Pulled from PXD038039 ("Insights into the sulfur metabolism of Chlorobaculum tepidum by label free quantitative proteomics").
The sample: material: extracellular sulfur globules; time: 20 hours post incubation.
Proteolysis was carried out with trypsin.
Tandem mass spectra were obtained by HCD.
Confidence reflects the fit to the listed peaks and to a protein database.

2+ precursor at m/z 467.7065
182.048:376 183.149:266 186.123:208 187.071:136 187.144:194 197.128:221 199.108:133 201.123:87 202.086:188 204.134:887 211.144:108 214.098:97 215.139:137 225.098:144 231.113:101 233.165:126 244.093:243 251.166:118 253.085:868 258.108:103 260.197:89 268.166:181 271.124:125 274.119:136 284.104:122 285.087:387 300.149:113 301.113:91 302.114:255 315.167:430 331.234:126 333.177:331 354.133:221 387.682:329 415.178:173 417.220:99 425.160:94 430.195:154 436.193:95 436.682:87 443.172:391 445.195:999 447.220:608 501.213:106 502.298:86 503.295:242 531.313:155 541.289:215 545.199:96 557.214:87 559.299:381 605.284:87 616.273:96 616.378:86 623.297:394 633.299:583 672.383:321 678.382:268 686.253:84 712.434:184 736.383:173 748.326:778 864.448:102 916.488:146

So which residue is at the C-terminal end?
Lysine, K.

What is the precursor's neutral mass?
Using (m/z − 1.00728) × 2, the mass is 933.398 Da.

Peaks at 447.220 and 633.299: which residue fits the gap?
The separation is 186.079, consistent with tryptophan (W) at residue mass 186.079.

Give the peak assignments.
mz,ion
204.134,y2
333.177,y3
447.220,y4
633.299,y5
748.326,y6
302.114,b2
186.123,y2-18
315.167,y3-18
430.195,y4-17
616.273,y5-17
284.104,b2-18
274.119,a2
301.113,int NEG
545.199,int DWNE

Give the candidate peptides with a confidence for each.
WDWNEGK [0.99]

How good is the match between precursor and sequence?
A theoretical m/z of 467.7063 puts the error at +0.4 ppm.

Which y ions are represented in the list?
y2, y3, y4, y5 and y6.

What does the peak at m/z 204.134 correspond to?
The identity of the m/z 204.134 peak is y2: the last 2 residues (GK), charge 1+.

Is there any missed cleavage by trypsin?
Zero missed sites.